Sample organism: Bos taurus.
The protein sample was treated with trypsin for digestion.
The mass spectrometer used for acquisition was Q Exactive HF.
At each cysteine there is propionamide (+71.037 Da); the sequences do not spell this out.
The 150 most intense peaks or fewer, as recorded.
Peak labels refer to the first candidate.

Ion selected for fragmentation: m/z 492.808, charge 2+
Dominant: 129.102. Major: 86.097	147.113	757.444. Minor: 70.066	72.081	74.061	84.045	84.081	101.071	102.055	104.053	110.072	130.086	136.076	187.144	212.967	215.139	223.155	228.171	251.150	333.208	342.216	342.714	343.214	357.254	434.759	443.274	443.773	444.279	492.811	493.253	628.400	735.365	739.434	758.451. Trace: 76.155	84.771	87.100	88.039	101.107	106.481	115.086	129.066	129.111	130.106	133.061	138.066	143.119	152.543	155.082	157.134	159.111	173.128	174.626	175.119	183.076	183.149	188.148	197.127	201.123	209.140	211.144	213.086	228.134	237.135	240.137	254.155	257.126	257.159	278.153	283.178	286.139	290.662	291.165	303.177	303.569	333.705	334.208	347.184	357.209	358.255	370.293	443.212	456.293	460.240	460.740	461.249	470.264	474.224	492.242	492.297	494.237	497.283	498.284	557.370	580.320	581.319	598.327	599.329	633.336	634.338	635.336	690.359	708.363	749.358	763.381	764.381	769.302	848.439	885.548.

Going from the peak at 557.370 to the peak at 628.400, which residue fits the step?
The gap equals 71.030 and corresponds to alanine (A), which has a residue mass of 71.037.

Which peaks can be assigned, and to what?
y1 +K 147.113; y3 +PI 357.254; y5 +LS 557.370; y6 +A 628.400; y7 +E 757.444; y8 +K 885.548; y8++ 443.274; b2 +VK 228.171; b3 +E 357.209; y1-H2O 129.102; y1-NH3 130.086; y7-H2O 739.434; y8-NH3++ 434.759; b2-NH3 211.144; precursor++ 492.811; imm(P) 70.066; imm(V) 72.081; imm(E-H2O) 84.045; imm(K-NH3) 84.081; imm(L/I) 86.097; imm(K) 101.107; imm(E) 102.055; imm(L/I) 13C 87.100; y1-H2O 13C 130.106; y3 13C 358.255; y8++ 13C 443.773; y8++ 13C2 444.279; y7 13C 758.451

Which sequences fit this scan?
VKEALSPIK
Probability: 99%
Runners-up: none

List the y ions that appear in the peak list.
y1, y3, y5, y6, y7 and y8.

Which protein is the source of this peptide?
Dihydropyrimidine dehydrogenase [NADP(+)] (DPYD, Q28007), residues 447 to 455.

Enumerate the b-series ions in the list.
b2 and b3.

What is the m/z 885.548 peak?
The signal at m/z 885.548 corresponds to y8, namely the last 8 residues (KEALSPIK), charge 1+.